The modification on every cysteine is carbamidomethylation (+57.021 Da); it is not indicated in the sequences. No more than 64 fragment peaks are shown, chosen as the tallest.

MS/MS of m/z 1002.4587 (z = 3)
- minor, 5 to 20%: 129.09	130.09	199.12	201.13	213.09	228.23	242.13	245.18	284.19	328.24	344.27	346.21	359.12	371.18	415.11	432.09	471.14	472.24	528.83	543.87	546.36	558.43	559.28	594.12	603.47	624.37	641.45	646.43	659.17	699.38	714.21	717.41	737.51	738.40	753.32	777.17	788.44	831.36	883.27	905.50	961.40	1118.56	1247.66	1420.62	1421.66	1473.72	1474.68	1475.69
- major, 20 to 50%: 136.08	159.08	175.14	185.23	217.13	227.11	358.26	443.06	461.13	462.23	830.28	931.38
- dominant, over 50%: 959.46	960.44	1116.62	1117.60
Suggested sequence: RGEGGSAGSAEPFTDIPEMPDEEGLMVAR - good
Molecular formula: C125H197N35O47S2 | Monoisotopic mass: 3004.3543 Da | Precursor error: +0.0 ppm | Explained intensity: 33% | Bonds covered: 8 of 28 | Protein: Histidine triad (HIT) protein (MSMEI_2858, I7G0X1) | Residues: 40-68 | Organism: Mycolicibacterium smegmatis | Order not fixed by the main ion series: R1-A10, F13-I16, P17-E18, P20-E23, G24-A28
Peaks accounted for: 129.09 a1, 175.14 y1, 328.24 y3-17, 528.83 b12(2+), 624.37 y11(2+), 646.43 y6, 737.51 y13(2+), 830.28 b10, 831.36 b10+i, 959.46 b11, 960.44 b11+i, 1116.62 y10, 1247.66 y11, 1473.72 y13, 1474.68 y13+i

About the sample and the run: Species sampled: Mycolicibacterium smegmatis. Proteolysis: trypsin. Spectra were acquired on Orbitrap Fusion. Expect fragment mass errors of up to 0.5 m/z.